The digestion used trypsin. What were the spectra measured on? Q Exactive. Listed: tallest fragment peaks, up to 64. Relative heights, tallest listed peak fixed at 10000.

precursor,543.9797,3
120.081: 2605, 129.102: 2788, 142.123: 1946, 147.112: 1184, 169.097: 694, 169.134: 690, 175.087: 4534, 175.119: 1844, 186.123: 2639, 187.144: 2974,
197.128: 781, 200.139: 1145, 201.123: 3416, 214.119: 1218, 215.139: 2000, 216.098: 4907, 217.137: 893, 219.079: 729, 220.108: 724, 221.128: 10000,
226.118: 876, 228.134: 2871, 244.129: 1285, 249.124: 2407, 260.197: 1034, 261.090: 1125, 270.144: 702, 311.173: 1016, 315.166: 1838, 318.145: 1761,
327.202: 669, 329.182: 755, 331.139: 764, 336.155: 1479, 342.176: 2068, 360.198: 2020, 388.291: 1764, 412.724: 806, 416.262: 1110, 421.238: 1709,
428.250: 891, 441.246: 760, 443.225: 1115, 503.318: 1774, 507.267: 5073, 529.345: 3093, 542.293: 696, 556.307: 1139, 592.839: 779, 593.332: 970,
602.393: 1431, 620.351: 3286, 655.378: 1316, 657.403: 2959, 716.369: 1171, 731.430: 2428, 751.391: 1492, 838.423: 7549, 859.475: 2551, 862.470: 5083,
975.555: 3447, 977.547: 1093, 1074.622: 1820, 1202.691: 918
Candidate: ITNVQVIMEVDKLK
Confidence in the match: firm, 99%
Formula: C72H128N18O22S
Precursor error: +0.1 ppm
Intensity explained: 33%
Cleavages seen: 12 of 13
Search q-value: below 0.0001
Labelled peaks:
862.470 → y7
975.555 → y8
187.144 → a2
129.102 → y1-H2O
731.430 → y6
342.176 → NVQ internal
215.139 → b2
315.166 → TNV internal
1074.622 → y9
503.318 → y4
388.291 → y3
602.393 → y5
655.378 → b6
147.112 → y1
556.307 → b5
443.225 → TNVQ internal
260.197 → y2
311.173 → b3-H2O
593.332 → y10-NH3^2
1202.691 → y10
428.250 → b4
197.128 → b2-H2O
592.839 → y10-H2O^2
441.246 → NVQV internal
329.182 → b3
327.202 → VQV internal